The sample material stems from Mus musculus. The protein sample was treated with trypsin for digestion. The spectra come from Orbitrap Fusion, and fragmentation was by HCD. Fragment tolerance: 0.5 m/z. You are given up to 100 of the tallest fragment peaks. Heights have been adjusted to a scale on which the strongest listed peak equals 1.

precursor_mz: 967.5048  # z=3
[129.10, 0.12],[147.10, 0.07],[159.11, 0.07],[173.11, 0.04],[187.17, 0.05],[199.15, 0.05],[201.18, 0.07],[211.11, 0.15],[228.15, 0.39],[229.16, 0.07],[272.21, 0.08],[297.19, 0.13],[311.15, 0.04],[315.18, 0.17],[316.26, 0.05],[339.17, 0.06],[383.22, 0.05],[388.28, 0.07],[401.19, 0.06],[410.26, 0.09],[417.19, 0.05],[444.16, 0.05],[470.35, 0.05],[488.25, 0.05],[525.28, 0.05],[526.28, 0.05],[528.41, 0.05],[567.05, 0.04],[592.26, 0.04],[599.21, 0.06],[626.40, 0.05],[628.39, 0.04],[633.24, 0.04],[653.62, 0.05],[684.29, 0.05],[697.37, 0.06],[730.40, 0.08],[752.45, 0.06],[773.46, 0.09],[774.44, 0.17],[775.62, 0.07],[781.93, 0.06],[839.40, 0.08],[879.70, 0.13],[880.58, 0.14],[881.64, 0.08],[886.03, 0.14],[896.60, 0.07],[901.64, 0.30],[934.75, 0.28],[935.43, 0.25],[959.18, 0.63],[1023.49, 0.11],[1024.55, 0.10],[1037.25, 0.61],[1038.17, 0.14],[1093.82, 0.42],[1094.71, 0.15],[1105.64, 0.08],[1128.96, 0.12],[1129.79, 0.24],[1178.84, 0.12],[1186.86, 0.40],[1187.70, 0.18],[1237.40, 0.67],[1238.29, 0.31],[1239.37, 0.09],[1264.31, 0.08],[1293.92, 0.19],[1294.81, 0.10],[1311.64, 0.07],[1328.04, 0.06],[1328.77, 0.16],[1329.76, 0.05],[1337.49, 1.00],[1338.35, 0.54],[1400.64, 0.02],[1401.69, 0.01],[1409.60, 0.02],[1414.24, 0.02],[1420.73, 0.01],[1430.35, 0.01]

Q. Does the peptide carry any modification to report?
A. None.

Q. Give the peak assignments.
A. y1 +K (147.10) | y3 +LQ (388.28) | y4 +H (525.28) | y6 +NL (752.45) | y7 +K (880.58) | y11 (1311.64) | y19++ (1037.25) | y20++ +L (1093.82) | y21++ +A (1128.96) | y22++ +D (1186.86) | y23++ +T (1237.40) | y24++ +L (1293.92) | y25++ +S (1337.49) | y26+++ +Q (934.75) | b2 +VQ (228.15) | b3 +S (315.18) | y1-H2O (129.10) | y9-H2O (1105.64) | b2-NH3 (211.11) | b3-H2O (297.19) | b4-H2O (410.26) | b6-H2O (626.40) | b7-H2O (697.37) | y7 isotope (881.64)

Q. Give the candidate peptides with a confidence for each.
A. VQSLTDALTQSSASLSSTQDKNLHLQK
Match confidence: confident, 99%

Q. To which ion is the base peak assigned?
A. The peak at m/z 1337.49 is y25++: the last 25 residues (SLTDALTQSSASLSSTQDKNLHLQK), charge 2+.

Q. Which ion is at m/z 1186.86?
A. The ion at m/z 1186.86 is y22++, corresponding to the last 22 residues (DALTQSSASLSSTQDKNLHLQK), charge 2+.

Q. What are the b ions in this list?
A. b2 and b3.

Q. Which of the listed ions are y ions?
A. y1, y3, y4, y6, y7, y11, y19, y20, y21, y22, y23, y24, y25 and y26.